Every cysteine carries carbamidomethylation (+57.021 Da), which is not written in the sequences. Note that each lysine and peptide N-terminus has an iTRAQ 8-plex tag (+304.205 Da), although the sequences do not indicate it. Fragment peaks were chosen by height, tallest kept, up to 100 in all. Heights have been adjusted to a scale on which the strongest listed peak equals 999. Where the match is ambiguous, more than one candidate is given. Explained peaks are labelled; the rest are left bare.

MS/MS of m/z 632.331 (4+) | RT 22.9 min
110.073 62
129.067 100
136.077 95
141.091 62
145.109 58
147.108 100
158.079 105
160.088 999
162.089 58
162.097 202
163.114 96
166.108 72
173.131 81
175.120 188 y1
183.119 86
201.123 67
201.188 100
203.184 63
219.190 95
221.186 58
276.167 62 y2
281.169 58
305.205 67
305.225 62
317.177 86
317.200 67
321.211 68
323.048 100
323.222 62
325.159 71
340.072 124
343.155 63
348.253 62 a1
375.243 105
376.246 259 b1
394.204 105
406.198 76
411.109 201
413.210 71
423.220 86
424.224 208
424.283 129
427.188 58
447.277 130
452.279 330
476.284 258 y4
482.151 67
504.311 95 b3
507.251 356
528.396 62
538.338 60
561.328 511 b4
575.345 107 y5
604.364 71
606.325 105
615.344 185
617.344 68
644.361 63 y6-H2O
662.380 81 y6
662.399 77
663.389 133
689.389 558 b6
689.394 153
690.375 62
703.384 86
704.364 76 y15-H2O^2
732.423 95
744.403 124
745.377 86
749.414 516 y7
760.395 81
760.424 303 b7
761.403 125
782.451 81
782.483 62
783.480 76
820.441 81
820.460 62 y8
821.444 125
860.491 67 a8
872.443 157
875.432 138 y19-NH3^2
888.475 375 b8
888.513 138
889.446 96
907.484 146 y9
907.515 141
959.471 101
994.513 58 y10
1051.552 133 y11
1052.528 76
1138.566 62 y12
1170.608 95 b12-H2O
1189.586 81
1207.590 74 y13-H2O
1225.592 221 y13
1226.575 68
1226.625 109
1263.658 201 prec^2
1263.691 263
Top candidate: AAGGAGAQVGGSISSGSSASSVTVTR (0.99)
Modified residues: only the fixed ones; Theoretical neutral mass: 2525.2988 Da; Backbone bonds with an ion: 18 of 25; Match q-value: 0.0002; Stretches of unproven order: A2-G3, A5-G6, V9-I13, T23-V24

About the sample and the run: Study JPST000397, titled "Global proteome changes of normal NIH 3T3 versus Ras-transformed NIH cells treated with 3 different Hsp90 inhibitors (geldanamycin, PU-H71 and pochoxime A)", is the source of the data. Sample organism: Mus musculus. Conditions of this sample: material: cultured fibroblast cells; time: 24 h treatment; medium: DMEM with 10% fetal bovine serum; mixed in run: normal NIH-3T3 and Ras-transformed NIH-3T3 cells treated with vehicle (DMSO), geldanamycin, PU-H71 or pochoxime A. The peptides come from proteins digested with trypsin. Instrument | TripleTOF 5600.